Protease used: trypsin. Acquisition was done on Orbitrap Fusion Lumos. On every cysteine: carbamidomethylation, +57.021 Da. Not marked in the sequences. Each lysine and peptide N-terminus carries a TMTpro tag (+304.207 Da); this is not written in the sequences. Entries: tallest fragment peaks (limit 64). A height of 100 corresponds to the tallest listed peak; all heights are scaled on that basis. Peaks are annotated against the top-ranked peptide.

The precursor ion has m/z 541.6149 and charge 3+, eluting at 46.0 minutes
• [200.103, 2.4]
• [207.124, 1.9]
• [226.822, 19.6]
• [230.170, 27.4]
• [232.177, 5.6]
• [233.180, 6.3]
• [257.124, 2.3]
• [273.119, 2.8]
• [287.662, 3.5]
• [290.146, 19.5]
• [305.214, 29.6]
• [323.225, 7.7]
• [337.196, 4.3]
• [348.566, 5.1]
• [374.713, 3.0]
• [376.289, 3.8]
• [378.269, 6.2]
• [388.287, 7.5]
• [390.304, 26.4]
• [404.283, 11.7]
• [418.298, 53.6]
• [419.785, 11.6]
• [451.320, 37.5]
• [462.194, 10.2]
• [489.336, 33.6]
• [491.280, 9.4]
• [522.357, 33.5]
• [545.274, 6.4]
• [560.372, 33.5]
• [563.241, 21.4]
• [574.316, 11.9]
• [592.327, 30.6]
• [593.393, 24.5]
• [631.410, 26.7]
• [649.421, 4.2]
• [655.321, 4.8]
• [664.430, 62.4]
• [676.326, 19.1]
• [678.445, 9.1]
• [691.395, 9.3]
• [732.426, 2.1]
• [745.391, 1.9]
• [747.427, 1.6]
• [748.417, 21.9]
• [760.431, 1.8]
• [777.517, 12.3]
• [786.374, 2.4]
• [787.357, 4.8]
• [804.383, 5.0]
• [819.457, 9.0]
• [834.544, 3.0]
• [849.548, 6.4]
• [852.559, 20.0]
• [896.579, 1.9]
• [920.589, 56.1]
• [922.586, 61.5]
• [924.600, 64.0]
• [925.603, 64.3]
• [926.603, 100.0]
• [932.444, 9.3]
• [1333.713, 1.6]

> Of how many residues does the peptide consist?
A total of 13 residues.

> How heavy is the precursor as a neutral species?
In daltons, 1621.823, from (m/z − 1.00728) × 3.

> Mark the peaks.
[(290.146, "y2 +DR"), (462.194, "y4 +GD"), (563.241, "y5 +T"), (676.326, "y6 +L"), (804.383, "y7 +Q"), (932.444, "y9 +GA"), (491.280, "b2 +GE"), (592.327, "b3 +T"), (691.395, "b4 +V"), (748.417, "b5 +G"), (819.457, "b6 +A"), (273.119, "y2-NH3"), (786.374, "y7-H2O"), (787.357, "y7-NH3"), (574.316, "b3-H2O"), (305.214, "tag ion")]

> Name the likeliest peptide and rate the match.
- GETVGAQLTGDDR [99%]